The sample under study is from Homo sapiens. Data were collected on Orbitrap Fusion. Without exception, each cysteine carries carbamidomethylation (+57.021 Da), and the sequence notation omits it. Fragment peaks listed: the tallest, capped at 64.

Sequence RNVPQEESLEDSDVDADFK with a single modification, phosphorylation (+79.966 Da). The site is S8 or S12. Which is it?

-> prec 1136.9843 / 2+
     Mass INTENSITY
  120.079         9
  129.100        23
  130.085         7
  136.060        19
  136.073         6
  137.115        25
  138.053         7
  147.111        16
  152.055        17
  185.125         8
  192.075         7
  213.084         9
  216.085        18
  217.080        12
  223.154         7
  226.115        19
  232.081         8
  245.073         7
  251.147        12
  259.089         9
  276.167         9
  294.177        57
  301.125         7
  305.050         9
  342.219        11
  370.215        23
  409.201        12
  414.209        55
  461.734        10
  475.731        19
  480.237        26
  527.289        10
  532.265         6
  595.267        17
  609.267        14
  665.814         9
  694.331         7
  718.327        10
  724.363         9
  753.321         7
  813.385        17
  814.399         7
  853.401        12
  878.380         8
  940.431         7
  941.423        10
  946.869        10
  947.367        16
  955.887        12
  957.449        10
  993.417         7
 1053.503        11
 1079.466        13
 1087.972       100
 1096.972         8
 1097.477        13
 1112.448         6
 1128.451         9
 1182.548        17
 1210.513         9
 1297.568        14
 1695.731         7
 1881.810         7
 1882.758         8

b9 at 1053.503, b10 at 1182.548 and b11 at 1297.568 can be matched with the modification on S12, but not with it on S8. site: S12 | peptide: RNVPQEESLEDS[Phospho]DVDADFK.

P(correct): 99%
Peak annotations:
1087.972	p-H3PO4²⁺
294.177	y2
480.237	y4
129.100	y1-H2O
370.215	b3
226.115	int PQ
595.267	y5
1182.548	b10
147.111	y1
1297.568	b11
853.401	b7
217.080	int ES
409.201	y3
1053.503	b9
342.219	a3
120.079	immonium F
259.089	int EE
276.167	y2-H2O
724.363	b6
1128.451	p-NH3²⁺
878.380	y8-H3PO4
1695.731	b15-H3PO4
694.331	y6
940.431	b8
245.073	int ED
993.417	y9-H3PO4
1881.810	b17-H3PO4
130.085	y1-NH3